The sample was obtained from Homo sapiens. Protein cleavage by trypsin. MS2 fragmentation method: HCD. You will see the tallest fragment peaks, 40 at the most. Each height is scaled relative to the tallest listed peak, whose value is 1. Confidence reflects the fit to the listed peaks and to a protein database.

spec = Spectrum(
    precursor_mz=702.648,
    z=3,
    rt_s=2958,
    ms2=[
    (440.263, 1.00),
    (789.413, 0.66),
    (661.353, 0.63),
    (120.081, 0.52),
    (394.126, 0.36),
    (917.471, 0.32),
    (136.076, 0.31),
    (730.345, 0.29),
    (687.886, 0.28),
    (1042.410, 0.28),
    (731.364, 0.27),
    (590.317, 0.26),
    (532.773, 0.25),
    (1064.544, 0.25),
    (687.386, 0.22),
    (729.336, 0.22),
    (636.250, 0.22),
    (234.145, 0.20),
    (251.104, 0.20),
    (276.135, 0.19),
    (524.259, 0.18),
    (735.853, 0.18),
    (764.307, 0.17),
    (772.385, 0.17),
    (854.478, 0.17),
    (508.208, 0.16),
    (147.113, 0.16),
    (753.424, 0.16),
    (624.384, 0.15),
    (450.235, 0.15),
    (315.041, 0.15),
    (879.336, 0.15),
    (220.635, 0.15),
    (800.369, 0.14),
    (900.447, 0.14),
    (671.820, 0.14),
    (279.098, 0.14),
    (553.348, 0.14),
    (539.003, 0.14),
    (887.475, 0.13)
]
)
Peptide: YDDIEGAN[Deamidated]YFQQANELSK, 99%
Matched intensity: 64%; Bond coverage: 13 of 17; From protein: NADH-ubiquinone oxidoreductase 75 kDa subunit, mitochondrial (NDUFS1, P28331); Position in protein: 656-673; Protein's organism: Homo sapiens; Residues the ladder does not order: Y1-D2, G6-A7, N14-L16
Matched peaks:
147.11 y1
234.15 y2
590.32 y5
661.35 y6
789.41 y7
917.47 y8
1064.54 y9
532.77 y9^2
671.82 y11^2
735.85 y13^2
800.37 y14^2
279.10 b2
394.13 b3
636.25 b5
764.31 b7
879.34 b8
1042.41 b9
772.39 y7-NH3
900.45 y8-NH3
450.24 y8-H2O^2
524.26 y9-NH3^2
251.10 a2
276.14 FQ internal
120.08 imm F
136.08 imm Y